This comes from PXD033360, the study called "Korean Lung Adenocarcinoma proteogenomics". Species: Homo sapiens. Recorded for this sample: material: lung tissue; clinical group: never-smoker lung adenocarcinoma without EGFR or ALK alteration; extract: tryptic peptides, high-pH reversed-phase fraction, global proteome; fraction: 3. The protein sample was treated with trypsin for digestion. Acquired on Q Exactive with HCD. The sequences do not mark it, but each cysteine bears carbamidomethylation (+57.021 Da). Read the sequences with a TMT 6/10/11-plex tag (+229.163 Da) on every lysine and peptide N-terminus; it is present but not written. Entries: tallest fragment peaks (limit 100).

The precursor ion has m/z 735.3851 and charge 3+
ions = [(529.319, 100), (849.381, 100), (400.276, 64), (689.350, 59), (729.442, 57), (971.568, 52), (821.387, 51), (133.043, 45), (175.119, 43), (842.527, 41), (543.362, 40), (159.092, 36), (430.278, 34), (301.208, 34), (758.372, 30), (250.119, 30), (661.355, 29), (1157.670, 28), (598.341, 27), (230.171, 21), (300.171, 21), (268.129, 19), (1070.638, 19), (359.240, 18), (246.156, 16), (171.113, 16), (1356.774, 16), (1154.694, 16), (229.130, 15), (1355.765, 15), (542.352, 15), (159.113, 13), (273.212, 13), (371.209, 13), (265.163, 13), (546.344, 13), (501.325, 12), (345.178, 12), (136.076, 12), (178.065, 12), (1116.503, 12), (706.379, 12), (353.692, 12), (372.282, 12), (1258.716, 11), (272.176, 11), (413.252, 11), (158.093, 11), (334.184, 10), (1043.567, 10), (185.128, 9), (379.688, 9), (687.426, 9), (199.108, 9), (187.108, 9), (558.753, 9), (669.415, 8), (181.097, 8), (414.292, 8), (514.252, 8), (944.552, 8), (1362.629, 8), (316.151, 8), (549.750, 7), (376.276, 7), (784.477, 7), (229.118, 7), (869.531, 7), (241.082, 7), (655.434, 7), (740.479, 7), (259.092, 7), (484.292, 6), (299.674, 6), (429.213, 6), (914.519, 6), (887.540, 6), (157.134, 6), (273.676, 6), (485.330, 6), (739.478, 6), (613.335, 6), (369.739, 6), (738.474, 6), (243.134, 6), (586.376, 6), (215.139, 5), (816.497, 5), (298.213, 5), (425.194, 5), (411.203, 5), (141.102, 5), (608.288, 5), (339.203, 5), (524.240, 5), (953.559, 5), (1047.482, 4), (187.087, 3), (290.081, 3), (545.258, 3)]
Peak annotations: b(3) 529.32, b(5) 849.38, b(2) 400.28, b(4) 689.35, y(6) 729.44, y(8) 971.57, a(5) 821.39, Imm-C(cam) 133.04, y(1) 175.12, y(7) 842.53, y(5) 543.36, Imm-W 159.09, y(4) 430.28, b(1) 301.21, a(4) 661.36, y(10) 1157.67, intact tag 230.17, int(LW) 300.17, y(9) 1070.64, y(3) 359.24, y(2) 246.16, int(PT-CO) 171.11, y(12) isotope 1356.77, y(2)-NH3 229.13, y(12) 1355.77, int(SV-CO) 159.11, a(1) 273.21, int(WLA) 371.21, a(3) 501.33, b(8)-H2O 1116.50, a(2) 372.28, y(11) 1258.72, int(LW-CO) 272.18, y(4)-NH3 413.25, y(1)-NH3 158.09, int(LA) 185.13, int(PT) 199.11, int(SV) 187.11, int(PT-H2O) 181.10, int(PTSVE) 514.25, b(10) 1362.63, int(SVE) 316.15, int(VE) 229.12, int(LWLA) 484.29, int(ELW) 429.21, int(LA-CO) 157.13, int(EL) 243.13, int(EL-CO) 215.14, int(LAL) 298.21, int(ELW-H2O) 411.20, y(8)-H2O 953.56, b(7) 1047.48, int(EC) 290.08
Candidate: AVECCPTSVELWLALAR [99%]
Elemental formula: C94[13C]4H159N24[15N]O28S2 | Calculated monoisotopic mass: 2203.1332 Da | Explained intensity: 73% | Bonds covered: 16 of 16 | From protein: Pre-mRNA-processing factor 6 (PRPF6, O94906) | Location: 426-442 | Protein's organism: Homo sapiens | Measured neutral mass: 2203.133 Da | Order taken from the database: none